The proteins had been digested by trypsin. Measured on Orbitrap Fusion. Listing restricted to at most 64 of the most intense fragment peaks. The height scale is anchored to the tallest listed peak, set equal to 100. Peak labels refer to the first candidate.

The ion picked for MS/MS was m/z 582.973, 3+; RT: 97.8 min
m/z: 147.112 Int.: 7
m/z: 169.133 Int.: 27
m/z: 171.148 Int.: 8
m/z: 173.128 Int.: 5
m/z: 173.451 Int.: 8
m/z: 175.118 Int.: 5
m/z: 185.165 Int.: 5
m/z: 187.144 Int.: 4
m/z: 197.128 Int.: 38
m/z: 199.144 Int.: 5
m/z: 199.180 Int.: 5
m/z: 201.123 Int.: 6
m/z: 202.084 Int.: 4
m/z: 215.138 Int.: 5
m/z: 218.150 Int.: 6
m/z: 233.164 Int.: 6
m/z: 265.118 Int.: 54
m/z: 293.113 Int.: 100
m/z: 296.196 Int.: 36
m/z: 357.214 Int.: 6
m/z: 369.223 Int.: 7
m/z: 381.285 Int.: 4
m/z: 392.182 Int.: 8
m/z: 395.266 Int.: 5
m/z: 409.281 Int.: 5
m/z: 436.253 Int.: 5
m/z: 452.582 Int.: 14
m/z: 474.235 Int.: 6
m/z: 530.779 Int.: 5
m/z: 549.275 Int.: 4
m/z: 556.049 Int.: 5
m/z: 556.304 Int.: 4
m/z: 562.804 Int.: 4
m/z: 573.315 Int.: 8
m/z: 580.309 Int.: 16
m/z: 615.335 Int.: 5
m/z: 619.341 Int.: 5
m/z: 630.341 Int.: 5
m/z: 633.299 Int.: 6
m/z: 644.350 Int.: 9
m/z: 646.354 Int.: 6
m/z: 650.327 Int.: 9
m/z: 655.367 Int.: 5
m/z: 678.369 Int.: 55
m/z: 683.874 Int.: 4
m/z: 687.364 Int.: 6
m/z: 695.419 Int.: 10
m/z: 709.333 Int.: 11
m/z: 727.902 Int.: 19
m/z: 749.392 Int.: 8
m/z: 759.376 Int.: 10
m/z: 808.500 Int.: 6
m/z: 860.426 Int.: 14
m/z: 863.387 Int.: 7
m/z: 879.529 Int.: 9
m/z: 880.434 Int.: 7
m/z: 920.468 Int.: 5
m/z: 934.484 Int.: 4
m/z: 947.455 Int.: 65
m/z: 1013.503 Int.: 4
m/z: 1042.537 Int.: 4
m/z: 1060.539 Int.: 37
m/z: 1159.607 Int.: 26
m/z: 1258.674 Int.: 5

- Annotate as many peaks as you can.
  147.11 -> y1, 218.15 -> y2, 436.25 -> y4, 573.32 -> y5, 644.35 -> y6, 759.38 -> y7, 860.43 -> y8, 947.46 -> y9, 474.24 -> y9++, 1060.54 -> y10, 530.78 -> y10++, 1159.61 -> y11, 580.31 -> y11++, 1258.67 -> y12, 678.37 -> y13++, 452.58 -> y13+++, 727.90 -> y14++, 293.11 -> b2, 392.18 -> b3, 687.36 -> b6, 201.12 -> y2-NH3, 1042.54 -> y10-H2O, 265.12 -> a2, 169.13 -> int(VP-CO), 171.15 -> int(VV-CO), 197.13 -> int(VP), 199.14 -> int(VV), 296.20 -> int(VPV), 395.27 -> int(VPVV), 409.28 -> int(PVVI)

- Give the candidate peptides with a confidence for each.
  YEVPVVISTDAHFAAK, very high